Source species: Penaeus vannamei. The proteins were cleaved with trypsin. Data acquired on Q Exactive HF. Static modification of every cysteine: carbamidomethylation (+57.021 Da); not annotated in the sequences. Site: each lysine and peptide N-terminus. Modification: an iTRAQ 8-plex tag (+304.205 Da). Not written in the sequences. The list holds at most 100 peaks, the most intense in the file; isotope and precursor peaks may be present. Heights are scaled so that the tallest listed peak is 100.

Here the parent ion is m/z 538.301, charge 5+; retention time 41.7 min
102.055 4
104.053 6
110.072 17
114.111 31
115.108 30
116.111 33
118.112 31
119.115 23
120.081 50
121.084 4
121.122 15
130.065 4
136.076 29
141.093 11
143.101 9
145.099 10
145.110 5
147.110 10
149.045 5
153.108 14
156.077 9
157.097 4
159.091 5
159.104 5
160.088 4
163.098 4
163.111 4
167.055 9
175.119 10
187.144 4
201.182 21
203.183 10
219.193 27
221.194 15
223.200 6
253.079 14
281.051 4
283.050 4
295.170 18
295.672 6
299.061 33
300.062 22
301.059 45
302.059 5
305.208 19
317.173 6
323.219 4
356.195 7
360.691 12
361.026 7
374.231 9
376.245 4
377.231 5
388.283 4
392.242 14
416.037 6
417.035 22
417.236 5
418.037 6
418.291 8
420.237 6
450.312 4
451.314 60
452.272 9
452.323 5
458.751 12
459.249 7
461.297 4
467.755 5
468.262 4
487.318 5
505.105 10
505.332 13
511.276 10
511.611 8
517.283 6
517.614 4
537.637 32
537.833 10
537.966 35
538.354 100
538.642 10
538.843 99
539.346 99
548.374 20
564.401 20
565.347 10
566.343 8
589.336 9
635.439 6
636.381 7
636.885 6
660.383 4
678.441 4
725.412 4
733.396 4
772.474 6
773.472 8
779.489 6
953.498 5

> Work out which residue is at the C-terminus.
K, lysine.

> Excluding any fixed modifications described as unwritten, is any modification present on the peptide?
No modification to report.

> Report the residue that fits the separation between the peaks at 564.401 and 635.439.
Gap: 71.038 | Match: alanine (A) | Residue mass: 71.037

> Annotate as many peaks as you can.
{"451.314": "y1", "564.401": "y2", "635.439": "y3", "392.242": "b1", "505.332": "b2", "725.412": "b4", "636.381": "b6++", "953.498": "b11++", "487.318": "b2-H2O", "102.055": "Imm-E", "136.076": "Imm-Y", "114.111": "tag reporter", "115.108": "tag reporter", "116.111": "tag reporter", "118.112": "tag reporter", "119.115": "tag reporter", "121.122": "tag reporter", "636.885": "b6++ iso1"}

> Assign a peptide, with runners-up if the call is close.
SIYGNKFEDENFALK
P(correct): 99%

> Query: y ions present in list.
y1, y2 and y3.

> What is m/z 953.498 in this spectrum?
m/z 953.498 is due to b11++, that is, the first 11 residues (SIYGNKFEDEN), charge 2+.

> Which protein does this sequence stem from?
Peptidyl-prolyl cis-trans isomerase (C7M84_014842, G5D053), residues 77 to 91.